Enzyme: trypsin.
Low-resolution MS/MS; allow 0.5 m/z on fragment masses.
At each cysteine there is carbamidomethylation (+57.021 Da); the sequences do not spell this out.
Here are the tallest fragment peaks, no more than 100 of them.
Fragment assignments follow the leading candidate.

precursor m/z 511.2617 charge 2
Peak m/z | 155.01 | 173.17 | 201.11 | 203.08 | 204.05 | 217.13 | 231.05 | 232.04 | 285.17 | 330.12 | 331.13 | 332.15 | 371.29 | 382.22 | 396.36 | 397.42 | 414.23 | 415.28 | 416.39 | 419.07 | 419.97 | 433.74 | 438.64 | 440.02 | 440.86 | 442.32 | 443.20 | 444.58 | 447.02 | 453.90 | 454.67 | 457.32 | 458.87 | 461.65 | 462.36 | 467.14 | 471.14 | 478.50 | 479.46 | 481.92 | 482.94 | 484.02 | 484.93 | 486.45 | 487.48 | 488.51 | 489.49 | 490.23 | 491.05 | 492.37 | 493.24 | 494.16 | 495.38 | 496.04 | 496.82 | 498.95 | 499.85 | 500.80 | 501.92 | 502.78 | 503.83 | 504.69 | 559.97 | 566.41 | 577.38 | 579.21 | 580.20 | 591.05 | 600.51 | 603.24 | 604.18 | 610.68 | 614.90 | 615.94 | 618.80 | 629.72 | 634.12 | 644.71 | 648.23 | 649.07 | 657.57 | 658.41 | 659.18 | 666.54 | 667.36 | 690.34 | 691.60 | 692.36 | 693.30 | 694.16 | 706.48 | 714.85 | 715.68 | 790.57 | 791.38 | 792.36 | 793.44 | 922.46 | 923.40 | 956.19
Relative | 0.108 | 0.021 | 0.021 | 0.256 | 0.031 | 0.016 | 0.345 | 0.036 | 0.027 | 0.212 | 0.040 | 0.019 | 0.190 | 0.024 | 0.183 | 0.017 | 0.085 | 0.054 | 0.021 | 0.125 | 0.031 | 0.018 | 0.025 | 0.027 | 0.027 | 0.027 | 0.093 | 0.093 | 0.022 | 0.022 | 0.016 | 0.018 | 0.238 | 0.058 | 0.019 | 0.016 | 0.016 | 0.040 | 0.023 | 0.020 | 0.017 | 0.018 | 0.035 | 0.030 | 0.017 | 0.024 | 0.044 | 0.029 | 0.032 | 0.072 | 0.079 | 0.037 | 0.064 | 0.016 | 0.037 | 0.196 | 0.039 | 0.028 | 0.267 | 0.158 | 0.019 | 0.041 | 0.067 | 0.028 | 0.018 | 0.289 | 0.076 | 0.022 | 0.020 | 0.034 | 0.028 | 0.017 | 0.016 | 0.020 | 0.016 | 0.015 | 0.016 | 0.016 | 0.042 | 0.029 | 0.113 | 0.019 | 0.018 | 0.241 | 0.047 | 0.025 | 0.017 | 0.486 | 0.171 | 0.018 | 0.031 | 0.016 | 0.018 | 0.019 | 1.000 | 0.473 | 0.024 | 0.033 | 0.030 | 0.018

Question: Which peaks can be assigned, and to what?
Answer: {"203.08": "a2", "231.05": "b2", "330.12": "b3", "396.36": "y7++", "419.07": "y4", "419.97": "y4 M+1", "443.20": "b4", "461.65": "y8++", "579.21": "y5", "580.20": "y5 M+1", "603.24": "b5", "690.34": "b6", "692.36": "y6", "693.30": "y6 M+1", "791.38": "y7", "792.36": "y7 M+1", "922.46": "y8"}

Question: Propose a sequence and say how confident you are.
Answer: VMVICSNAK [confident, 99%]

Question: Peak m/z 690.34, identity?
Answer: The ion b6 accounts for m/z 690.34: the first 6 residues (VMVICS), charge 1+.

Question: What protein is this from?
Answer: Large ribosomal subunit protein bL36c (rpl36, P59774), residues 23 to 31.

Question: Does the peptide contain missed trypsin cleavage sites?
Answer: None.

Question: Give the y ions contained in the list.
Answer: y4, y5, y6, y7 and y8.